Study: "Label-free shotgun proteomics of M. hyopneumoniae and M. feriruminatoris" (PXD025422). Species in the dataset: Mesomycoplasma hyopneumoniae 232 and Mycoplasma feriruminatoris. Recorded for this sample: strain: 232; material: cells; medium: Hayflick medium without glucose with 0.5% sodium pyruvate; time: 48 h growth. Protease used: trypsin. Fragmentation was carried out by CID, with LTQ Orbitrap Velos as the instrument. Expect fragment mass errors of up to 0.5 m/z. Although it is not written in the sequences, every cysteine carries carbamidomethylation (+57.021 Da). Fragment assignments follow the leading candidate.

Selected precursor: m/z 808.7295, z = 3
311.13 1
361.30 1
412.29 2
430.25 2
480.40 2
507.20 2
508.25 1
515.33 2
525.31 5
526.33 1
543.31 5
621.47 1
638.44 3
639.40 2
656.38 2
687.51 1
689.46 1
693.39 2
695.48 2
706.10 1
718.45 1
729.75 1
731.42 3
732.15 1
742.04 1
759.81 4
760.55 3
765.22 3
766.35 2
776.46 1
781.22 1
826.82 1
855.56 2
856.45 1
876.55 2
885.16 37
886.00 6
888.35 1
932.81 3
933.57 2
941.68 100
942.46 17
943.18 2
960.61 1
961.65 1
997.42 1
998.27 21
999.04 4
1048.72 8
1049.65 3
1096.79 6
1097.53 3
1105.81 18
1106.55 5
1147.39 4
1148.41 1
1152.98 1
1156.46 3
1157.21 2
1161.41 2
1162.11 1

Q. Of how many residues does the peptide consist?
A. Its length is 20 residues.

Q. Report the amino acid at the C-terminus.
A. Lysine (K).

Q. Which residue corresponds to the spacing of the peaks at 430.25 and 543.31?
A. The interval measures 113.06 and matches leucine or isoleucine (L/I), residue mass 113.08.

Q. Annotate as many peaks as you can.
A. 412.29 is b4-H2O; 430.25 is b4; 525.31 is b5-H2O; 526.33 is b5-H2O 13C; 543.31 is b5; 759.81 is y12++; 885.16 is y14++; 941.68 is y15++; 998.27 is y16++; 1048.72 is y17++; 1105.81 is y18++

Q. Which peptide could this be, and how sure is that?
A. LTNTIIYSENQYEHNQDTIK, 99%

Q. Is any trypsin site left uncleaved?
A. Zero.

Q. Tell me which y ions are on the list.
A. y12, y14, y15, y16, y17 and y18.